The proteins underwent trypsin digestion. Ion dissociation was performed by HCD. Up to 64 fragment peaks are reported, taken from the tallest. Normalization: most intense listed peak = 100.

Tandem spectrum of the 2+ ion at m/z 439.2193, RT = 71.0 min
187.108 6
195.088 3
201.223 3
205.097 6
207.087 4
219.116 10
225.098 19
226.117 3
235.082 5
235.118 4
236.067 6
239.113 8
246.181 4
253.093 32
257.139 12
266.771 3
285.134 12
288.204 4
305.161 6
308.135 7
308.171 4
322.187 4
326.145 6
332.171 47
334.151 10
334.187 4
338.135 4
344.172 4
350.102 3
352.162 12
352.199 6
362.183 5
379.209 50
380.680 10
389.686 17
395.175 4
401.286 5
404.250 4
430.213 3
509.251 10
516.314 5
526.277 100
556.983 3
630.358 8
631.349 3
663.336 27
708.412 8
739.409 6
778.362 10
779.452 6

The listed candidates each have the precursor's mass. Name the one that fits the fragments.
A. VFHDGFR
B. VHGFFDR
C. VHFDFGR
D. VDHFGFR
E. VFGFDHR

The peptide is VDHFGFR (D).

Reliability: 99%
Matched peaks:
- 322.187: y2 +FR
- 379.209: y3 +G
- 526.277: y4 +F
- 663.336: y5 +H
- 332.171: y5++
- 778.362: y6 +D
- 389.686: y6++
- 352.162: b3 +VDH
- 305.161: y2-NH3
- 362.183: y3-NH3
- 509.251: y4-NH3
- 380.680: y6-H2O++
- 334.151: b3-H2O
- 187.108: a2
- 430.213: prec-H2O++
- 205.097: int(FG)
- 225.098: int(DH-CO)
- 253.093: int(DH)
- 257.139: int(HF-CO)
- 285.134: int(HF)